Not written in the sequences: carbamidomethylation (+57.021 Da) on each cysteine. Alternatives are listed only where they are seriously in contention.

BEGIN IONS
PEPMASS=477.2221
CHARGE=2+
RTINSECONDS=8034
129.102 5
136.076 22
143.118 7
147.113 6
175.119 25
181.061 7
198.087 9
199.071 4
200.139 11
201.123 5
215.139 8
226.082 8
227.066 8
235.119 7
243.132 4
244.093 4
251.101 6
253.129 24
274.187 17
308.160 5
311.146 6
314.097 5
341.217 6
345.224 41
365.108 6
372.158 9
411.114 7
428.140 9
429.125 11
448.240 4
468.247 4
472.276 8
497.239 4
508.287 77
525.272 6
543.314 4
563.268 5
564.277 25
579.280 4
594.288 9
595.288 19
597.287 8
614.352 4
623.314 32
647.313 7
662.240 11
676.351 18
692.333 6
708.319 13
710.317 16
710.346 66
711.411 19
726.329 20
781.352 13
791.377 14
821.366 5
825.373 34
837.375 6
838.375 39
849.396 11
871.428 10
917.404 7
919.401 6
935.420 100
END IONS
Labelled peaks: 508.29 (y4); 710.35 (y6); 345.22 (y3); 825.37 (y7); 623.31 (y5); 175.12 (y1); 136.08 (Imm-Y); 274.19 (y2); 429.13 (b4-NH3); 662.24 (b6-H2O); 428.14 (b4-H2O); 227.07 (b2-NH3); 226.08 (b2-H2O); 692.33 (y6-H2O); 314.10 (b3-NH3); 244.09 (b2)
Sequence: QDSDYAVR
Confidence in the match: 99%
Modified residues: none; Chemical formula: C39H60N12O16; Mass error: +4.8 ppm; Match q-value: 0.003; Protein match: Small ribosomal subunit protein uS4 (rpsD, A0A2I1I2R6); Position in protein: 45-52; Protein's organism: Schaalia odontolytica; Observed mass: 952.430 Da; Residues whose order the peaks leave open: none

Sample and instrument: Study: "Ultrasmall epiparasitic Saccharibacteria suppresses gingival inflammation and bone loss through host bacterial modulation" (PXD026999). The sample originates from Schaalia odontolytica. Sample details: material: cell wall; medium: brain heart infusion (BHI) broth; time: 24 h growth; extract: mutanolysin-released cell wall proteins. Cleavage enzyme: trypsin. Data were collected on Orbitrap Fusion.